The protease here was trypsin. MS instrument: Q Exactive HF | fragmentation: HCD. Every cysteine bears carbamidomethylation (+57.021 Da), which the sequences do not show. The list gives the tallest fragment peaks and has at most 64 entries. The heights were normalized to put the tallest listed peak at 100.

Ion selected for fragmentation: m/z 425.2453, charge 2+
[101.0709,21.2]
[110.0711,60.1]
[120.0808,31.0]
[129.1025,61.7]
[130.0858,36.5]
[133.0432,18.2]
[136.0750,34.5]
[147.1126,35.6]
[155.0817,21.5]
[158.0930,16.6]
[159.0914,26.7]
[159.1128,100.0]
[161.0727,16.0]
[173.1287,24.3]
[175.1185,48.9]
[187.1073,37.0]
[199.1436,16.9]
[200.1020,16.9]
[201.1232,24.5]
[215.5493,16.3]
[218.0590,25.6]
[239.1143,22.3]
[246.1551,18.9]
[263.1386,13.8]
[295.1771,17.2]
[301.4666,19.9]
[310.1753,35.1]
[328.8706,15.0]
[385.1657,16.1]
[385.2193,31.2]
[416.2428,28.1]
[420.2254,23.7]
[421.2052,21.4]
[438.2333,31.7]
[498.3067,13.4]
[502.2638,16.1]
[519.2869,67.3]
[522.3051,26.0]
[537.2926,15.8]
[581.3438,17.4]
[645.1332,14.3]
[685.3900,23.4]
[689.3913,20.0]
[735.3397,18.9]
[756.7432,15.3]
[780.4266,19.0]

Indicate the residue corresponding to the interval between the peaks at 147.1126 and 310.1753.
Difference 163.0627, in line with tyrosine (Y) (residue mass 163.0633).

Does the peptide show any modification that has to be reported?
No modification to report.

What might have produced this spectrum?
QALVQYK, 95%

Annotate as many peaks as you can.
147.1126 [y1+], 310.1753 [y2+], 438.2333 [y3+], 200.1020 [b2+], 129.1025 [y1-H2O+], 130.0858 [y1-NH3+], 420.2254 [y3-H2O+], 421.2052 [y3-NH3+], 519.2869 [y4-H2O+], 295.1771 [b3-H2O+], 522.3051 [b5-H2O+], 101.0709 [a1+], 416.2428 [p-H2O++], 136.0750 [imm Y]

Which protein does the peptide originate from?
peptidylprolyl isomerase (A0A8D1LK55), residues 327 to 333; number of other genes with the same peptide: 9.